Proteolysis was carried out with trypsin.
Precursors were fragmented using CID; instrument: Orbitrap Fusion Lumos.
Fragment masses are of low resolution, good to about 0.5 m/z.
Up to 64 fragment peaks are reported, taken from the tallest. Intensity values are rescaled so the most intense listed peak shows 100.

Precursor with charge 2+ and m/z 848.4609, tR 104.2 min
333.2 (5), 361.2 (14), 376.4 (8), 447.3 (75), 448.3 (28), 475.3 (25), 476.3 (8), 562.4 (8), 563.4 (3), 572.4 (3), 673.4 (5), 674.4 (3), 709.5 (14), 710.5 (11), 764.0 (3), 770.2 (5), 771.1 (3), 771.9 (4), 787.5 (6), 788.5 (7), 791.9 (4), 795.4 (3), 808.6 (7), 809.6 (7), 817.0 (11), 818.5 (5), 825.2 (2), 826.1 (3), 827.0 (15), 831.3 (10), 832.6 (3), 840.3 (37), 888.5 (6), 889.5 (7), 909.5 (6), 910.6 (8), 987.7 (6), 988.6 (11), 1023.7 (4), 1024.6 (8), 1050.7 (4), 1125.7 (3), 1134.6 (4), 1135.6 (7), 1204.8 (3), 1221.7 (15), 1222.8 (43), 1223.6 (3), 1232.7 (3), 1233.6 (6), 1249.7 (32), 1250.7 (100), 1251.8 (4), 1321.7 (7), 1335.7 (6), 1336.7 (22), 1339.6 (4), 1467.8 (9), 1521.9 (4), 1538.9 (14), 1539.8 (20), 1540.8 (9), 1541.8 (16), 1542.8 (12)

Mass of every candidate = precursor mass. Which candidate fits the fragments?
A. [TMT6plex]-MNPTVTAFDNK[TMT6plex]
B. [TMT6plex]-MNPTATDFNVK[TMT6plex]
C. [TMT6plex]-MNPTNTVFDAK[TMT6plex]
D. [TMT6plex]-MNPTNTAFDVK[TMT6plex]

Result: C, [TMT6plex]-MNPTNTVFDAK[TMT6plex]. b and y ions matched to peaks: 9 for A, 10 for B, 18 for C and 13 for D.

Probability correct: 99%
Interpreted peaks:
447.3  y2 or a2
840.3  prec-17^2+
1249.7  b9
475.3  b2
1221.7  y9
709.5  y4
361.2  b1
562.4  y3
476.3  b2 isotope
376.4  y1
808.6  y5
787.5  b5
987.7  b7
888.5  b6
909.5  y6
1335.7  y10
333.2  a1
673.4  b4
1023.7  y7
1134.6  b8
572.4  b3
563.4  y3 isotope
1204.8  y9-17
1232.7  b9-17